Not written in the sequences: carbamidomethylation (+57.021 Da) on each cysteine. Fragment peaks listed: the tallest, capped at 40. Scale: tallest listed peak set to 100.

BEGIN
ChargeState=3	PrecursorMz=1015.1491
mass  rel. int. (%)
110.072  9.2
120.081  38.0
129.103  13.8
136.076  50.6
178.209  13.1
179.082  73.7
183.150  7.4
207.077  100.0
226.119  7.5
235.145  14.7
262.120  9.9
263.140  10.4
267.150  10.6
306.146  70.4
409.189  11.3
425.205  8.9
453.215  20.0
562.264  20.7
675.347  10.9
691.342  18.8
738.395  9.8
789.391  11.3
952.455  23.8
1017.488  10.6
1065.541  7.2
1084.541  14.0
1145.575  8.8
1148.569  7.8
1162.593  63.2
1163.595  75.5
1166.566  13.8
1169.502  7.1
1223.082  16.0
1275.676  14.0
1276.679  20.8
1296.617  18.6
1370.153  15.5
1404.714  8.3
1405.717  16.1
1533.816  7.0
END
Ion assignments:
* 425.205 = y3
* 562.264 = y4
* 675.347 = y5
* 789.391 = y6
* 952.455 = y7
* 1065.541 = y8
* 1162.593 = y9
* 1275.676 = y10
* 1404.714 = y11
* 1223.082 = y19 2+
* 1296.617 = y20 2+
* 1370.153 = y21 2+
* 129.103 = y1-H2O
* 1145.575 = y9-NH3
* 409.189 = FFN internal
* 738.395 = PIYNLH internal
* 110.072 = immonium H
* 120.081 = immonium F
* 136.076 = immonium Y
* 1163.595 = y9 isotope
* 1276.679 = y10 isotope
What it could be:
1. [Acetyl]-YVFFNYYQDN[Deamidated]NKELPIYNLHYDK (40%)
2. [Acetyl]-YVFFNYYQDNN[Deamidated]KELPIYNLHYDK (40%)
3. [Acetyl]-YVFFN[Deamidated]YYQDNNKELPIYNLHYDK (10%)
4. [Acetyl]-YVFFNYYQ[Deamidated]DNNKELPIYNLHYDK (5%)
The site of the modification is ambiguous.

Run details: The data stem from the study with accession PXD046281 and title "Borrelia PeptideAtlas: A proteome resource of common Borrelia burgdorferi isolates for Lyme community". Sample organism: Borreliella burgdorferi. Experimental condition: run type: fraction series; strain: B31-5A4; extract: total proteome, high pH reversed-phase fractionation; fraction: fraction 9.